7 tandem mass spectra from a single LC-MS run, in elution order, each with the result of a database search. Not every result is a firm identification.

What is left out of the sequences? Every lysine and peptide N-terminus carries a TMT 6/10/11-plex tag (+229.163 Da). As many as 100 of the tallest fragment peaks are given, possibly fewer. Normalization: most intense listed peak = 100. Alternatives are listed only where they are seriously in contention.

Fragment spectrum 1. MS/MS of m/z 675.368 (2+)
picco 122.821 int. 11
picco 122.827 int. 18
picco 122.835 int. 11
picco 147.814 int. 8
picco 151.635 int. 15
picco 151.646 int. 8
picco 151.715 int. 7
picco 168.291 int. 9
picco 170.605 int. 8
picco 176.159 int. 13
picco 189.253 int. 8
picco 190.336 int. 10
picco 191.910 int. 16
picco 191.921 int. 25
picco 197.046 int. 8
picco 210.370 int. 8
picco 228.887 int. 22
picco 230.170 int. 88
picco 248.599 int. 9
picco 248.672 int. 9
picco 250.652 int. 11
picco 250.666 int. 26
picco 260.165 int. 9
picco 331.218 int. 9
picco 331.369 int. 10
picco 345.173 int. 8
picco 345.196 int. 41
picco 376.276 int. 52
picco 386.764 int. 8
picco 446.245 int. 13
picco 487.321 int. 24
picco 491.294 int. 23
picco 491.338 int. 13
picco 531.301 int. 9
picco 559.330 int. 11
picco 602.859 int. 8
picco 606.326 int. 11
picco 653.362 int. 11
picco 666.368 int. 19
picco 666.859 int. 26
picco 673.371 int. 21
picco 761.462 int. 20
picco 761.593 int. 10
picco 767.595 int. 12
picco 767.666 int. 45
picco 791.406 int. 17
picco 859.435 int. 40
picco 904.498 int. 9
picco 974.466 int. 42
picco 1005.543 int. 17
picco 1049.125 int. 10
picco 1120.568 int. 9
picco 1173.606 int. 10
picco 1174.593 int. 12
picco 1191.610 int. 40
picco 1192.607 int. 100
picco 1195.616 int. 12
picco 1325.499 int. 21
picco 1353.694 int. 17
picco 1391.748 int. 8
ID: DTLNADDK
Posterior probability: 0.99
Calculated monoisotopic mass: 1348.7240 Da; Measured neutral mass: 1348.721 Da; Cleavage: one end was not made by the enzyme
Fragment assignments: 376.28 (y1), 491.29 (y2), 606.33 (y3), 791.41 (y5), 904.50 (y6), 1005.54 (y7), 345.20 (b1), 446.25 (b2), 559.33 (b3), 673.37 (b4), 859.44 (b6), 974.47 (b7), 666.37 (parent-H2O++), 666.86 (parent-NH3++), 230.17 (tag ion)

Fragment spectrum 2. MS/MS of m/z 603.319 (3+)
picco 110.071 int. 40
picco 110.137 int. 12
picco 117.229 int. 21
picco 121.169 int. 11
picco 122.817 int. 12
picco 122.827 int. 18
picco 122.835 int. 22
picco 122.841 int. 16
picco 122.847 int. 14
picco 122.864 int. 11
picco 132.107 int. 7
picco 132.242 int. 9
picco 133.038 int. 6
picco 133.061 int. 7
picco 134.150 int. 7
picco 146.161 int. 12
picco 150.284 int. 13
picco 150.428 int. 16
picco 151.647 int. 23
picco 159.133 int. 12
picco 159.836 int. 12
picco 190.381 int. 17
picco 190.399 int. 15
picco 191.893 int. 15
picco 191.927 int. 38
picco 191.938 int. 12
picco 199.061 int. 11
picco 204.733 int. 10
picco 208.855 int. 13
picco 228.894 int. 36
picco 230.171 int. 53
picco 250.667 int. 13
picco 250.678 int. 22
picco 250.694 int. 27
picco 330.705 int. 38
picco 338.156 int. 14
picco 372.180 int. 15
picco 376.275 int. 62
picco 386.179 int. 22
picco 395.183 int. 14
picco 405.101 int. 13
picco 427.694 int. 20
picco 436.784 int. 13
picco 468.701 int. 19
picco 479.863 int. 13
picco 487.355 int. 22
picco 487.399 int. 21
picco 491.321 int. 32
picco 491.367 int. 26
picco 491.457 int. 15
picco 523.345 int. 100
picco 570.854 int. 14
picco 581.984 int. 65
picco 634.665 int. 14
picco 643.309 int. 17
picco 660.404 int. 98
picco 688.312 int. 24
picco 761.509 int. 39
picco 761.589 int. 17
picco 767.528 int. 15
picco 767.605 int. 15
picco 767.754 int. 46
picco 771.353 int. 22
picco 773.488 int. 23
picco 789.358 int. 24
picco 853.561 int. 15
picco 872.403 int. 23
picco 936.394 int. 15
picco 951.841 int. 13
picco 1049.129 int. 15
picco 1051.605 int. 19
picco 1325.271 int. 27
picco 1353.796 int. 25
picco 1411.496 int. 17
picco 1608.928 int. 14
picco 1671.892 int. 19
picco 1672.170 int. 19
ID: GDN(deam)GNTM(ox)VIHFK
Posterior probability: 0.80
Not ruled out: GDNGN(deam)TM(ox)VIHFK (0.15)
The doubt is over which residue is modified.
Measured neutral mass: 1806.935 Da
Fragment assignments under the best match: 376.28 (y1), 523.35 (y2), 660.40 (y3), 330.71 (y3++), 773.49 (y4), 436.78 (y5++), 688.31 (b5), 789.36 (b6), 936.39 (b7), 643.31 (b10++), 771.35 (b6-H2O), 581.98 (parent-CH4SO+++), 110.07 (Imm-H), 230.17 (tag ion)

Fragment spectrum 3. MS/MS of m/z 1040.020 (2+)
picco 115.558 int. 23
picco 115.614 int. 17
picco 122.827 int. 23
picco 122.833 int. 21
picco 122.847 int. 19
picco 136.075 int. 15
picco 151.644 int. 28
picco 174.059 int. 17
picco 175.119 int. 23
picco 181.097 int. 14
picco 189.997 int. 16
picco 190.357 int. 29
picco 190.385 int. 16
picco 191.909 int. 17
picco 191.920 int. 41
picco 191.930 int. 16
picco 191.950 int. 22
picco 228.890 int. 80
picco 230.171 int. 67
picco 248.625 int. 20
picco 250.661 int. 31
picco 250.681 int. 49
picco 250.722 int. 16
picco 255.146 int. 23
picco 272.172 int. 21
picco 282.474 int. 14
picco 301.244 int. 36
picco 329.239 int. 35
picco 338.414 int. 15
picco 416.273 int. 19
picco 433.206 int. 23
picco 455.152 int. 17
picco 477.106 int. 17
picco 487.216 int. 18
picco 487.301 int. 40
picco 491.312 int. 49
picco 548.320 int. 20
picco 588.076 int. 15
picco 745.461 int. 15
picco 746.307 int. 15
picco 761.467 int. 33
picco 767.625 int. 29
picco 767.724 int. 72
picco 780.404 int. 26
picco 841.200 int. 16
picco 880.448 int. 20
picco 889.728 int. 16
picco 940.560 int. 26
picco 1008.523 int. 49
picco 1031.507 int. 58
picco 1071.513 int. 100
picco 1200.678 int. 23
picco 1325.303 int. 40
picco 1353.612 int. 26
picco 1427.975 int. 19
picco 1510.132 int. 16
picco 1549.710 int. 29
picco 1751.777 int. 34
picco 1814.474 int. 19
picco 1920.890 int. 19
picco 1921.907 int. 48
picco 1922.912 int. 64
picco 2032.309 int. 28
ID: VSNSYLDGSYSEIYPR
Posterior probability: 0.99
Calculated monoisotopic mass: 2078.0159 Da; Measured neutral mass: 2078.025 Da; Cleavage: one end was not made by the enzyme
Fragment assignments: 175.12 (y1), 272.17 (y2), 548.32 (y4), 1071.51 (y9), 1549.71 (y13), 329.24 (b1), 416.27 (b2), 780.40 (b5), 1008.52 (b7), 255.15 (y2-NH3), 301.24 (a1), 1031.51 (parent-NH3++), 136.08 (Imm-Y), 230.17 (tag ion)

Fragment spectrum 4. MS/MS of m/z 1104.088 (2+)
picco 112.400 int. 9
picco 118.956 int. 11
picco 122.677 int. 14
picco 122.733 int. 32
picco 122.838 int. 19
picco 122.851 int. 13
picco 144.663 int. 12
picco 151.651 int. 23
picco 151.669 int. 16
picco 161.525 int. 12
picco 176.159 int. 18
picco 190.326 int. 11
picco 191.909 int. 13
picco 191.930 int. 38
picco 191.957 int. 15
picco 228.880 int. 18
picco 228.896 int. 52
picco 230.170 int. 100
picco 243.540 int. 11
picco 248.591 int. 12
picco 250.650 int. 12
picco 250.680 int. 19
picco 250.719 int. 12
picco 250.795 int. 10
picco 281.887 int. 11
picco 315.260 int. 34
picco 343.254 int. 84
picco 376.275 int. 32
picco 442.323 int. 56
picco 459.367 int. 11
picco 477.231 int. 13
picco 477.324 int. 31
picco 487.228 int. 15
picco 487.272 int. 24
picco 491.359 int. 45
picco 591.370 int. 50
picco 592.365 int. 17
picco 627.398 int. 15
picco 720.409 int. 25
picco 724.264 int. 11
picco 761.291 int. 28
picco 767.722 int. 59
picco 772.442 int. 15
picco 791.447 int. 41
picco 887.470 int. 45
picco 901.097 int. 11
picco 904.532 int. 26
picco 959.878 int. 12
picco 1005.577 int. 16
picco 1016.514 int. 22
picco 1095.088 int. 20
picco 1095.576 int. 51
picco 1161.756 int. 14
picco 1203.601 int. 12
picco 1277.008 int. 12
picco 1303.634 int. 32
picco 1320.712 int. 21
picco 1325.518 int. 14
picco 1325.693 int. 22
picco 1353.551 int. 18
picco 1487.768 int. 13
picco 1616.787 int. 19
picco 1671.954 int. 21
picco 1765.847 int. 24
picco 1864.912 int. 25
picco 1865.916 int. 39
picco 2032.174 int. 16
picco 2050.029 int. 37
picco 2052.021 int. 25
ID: IVGGSEDEWTLAENTK
Posterior probability: 0.99
Calculated monoisotopic mass: 2206.1523 Da; Measured neutral mass: 2206.161 Da; Cleavage: one end was not made by the enzyme
Fragment assignments: 376.28 (y1), 477.32 (y2), 591.37 (y3), 720.41 (y4), 791.45 (y5), 904.53 (y6), 1005.58 (y7), 1320.71 (y9), 1765.85 (y14), 1864.91 (y15), 343.25 (b1), 442.32 (b2), 772.44 (b6), 887.47 (b7), 1016.51 (b8), 1303.63 (b10), 1487.77 (b12), 1616.79 (b13), 315.26 (a1), 1095.09 (parent-H2O++), 1095.58 (parent-NH3++), 230.17 (tag ion), 1865.92 (y15 isotope)

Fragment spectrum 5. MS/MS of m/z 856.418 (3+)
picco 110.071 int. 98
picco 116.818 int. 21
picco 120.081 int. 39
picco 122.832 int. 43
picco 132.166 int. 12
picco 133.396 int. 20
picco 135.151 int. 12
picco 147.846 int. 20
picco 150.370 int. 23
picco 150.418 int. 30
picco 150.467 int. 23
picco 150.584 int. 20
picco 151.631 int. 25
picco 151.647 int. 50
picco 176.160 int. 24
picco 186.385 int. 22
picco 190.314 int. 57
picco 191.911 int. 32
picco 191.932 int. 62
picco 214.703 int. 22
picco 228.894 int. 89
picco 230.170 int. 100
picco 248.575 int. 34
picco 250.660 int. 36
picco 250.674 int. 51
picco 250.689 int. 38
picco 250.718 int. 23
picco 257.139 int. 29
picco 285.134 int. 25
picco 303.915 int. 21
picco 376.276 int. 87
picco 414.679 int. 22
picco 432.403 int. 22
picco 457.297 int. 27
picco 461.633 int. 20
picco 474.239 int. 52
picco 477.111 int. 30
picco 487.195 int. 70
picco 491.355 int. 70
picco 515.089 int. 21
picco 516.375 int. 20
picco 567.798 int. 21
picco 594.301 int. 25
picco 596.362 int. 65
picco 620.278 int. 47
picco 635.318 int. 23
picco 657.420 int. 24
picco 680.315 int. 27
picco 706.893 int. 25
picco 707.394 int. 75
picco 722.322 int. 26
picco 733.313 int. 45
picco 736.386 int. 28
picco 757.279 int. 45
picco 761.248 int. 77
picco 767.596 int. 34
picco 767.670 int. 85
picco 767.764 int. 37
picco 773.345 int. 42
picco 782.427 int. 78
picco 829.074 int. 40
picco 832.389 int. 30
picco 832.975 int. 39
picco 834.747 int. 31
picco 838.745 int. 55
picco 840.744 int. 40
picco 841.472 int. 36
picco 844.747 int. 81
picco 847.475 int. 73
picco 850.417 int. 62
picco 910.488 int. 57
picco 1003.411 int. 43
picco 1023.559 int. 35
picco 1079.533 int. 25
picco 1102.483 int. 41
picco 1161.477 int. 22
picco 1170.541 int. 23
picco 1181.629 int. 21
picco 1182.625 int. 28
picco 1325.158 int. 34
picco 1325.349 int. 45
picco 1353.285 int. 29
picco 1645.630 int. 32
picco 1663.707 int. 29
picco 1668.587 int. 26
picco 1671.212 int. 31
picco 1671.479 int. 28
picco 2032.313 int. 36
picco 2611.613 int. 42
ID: EDGSDVFVHFSAIQGEGYK + an aluminium ion in place of three protons (+23.958 Da) (site open)
Posterior probability: 0.90
Measured neutral mass: 2566.232 Da
Fragment assignments: 376.28 (y1), 596.36 (y3), 782.43 (y5), 910.49 (y6), 1023.56 (y7), 1181.63 (y9), 474.24 (b2), 757.28 (b5), 1003.41 (b7), 1102.48 (b8), 620.28 (b9++), 707.39 (y4-H2O), 850.42 (parent-H2O+++), 110.07 (Imm-H), 120.08 (Imm-F), 230.17 (tag ion), 1182.63 (y9 isotope)

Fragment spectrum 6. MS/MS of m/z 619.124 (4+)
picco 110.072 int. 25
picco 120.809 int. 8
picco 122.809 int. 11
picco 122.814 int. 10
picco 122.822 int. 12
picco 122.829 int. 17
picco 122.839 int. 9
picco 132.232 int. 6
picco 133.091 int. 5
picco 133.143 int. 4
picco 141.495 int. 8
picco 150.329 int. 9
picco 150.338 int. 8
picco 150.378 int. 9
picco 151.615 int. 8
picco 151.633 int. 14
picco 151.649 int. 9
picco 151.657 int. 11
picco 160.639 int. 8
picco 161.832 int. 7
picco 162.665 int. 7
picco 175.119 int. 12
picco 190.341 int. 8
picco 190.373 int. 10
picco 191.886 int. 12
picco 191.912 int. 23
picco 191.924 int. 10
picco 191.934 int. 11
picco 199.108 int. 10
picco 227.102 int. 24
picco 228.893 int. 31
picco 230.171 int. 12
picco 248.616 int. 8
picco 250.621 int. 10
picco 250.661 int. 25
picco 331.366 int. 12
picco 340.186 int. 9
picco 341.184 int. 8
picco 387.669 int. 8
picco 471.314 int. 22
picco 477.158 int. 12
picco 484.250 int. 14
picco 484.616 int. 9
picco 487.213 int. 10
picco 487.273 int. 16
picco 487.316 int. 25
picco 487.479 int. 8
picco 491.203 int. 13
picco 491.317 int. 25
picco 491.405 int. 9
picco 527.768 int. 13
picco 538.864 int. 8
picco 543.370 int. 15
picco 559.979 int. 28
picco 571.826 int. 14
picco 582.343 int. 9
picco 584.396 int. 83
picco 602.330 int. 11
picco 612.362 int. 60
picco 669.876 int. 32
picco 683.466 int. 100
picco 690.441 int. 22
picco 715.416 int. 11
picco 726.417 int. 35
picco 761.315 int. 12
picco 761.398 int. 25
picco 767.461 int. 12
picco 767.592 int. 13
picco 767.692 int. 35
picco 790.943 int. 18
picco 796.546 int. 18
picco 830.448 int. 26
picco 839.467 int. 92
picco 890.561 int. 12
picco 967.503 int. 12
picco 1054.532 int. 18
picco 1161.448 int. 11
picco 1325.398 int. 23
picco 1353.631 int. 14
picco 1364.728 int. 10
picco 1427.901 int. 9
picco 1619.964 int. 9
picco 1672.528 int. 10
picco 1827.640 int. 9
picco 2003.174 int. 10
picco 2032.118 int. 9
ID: AIGLVIPELN(deam)GKLQGHAQR
Posterior probability: 0.98
Calculated monoisotopic mass: 2472.4582 Da; Measured neutral mass: 2472.467 Da
Fragment assignments: 175.12 (y1), 612.36 (y9++), 669.88 (y10++), 726.42 (y11++), 484.62 (y11+++), 790.94 (y12++), 839.47 (y13++), 559.98 (y13+++), 2003.17 (y16), 471.31 (b3), 584.40 (b4), 683.47 (b5), 796.55 (b6), 340.19 (int. IPE), 110.07 (Imm-H), 230.17 (tag ion)

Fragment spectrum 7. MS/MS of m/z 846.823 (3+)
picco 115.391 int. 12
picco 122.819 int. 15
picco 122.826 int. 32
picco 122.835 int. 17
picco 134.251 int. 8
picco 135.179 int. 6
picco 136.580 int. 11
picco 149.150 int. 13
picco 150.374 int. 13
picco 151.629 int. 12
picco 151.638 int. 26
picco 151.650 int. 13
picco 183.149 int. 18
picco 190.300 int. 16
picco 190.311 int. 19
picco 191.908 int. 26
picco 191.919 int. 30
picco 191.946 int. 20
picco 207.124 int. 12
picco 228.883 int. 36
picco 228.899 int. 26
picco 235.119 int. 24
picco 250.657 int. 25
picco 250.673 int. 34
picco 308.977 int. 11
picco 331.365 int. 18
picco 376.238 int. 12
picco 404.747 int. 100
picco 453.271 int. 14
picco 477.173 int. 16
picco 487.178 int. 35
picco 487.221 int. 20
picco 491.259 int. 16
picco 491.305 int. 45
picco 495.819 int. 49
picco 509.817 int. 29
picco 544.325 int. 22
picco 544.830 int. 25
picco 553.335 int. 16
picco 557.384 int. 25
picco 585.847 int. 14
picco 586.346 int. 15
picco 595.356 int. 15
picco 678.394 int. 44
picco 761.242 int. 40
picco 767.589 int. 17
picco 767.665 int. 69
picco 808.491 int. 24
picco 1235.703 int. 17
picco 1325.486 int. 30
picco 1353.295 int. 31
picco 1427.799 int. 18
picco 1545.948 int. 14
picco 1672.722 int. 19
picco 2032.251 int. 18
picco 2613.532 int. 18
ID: ILTHGGPLSTPIETTLPHLQAL
Posterior probability: 0.85
Calculated monoisotopic mass: 2537.4420 Da; Measured neutral mass: 2537.447 Da; Cleavage: one end was not made by the enzyme
Fragment assignments: 678.39 (y6), 1235.70 (y11), 557.38 (b3), 376.24 (b5++), 808.49 (b6), 404.75 (b6++), 453.27 (b7++), 509.82 (b8++), 553.34 (b9++), 544.33 (b9-H2O++), 544.83 (b9-H2O++ isotope)

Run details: The sample material stems from Lacticaseibacillus rhamnosus. The study compares the proteomes of naturally secreted extracellular vesicles (EVs) and artificially generated cell-derived vesicles (CDVs) from a water kefir isolate of Lactobacillus rhamnosus. The vesicle types were also compared in antioxidant and anti-inflammatory cell assays. Six samples were TMT 6-plex labelled and pooled into one LC-MS/MS run. Sample details: strain: BS-Pro-8 (KCTC 15876BP); material: bacterial vesicles (extracellular vesicles and cell-derived vesicles, pooled); method: TMT 6-plex, nano-LC C18, Orbitrap Exploris 480; tmt channels: extracellular vesicles and cell-derived vesicles. Enzyme: trypsin. The fragmentation method was HCD.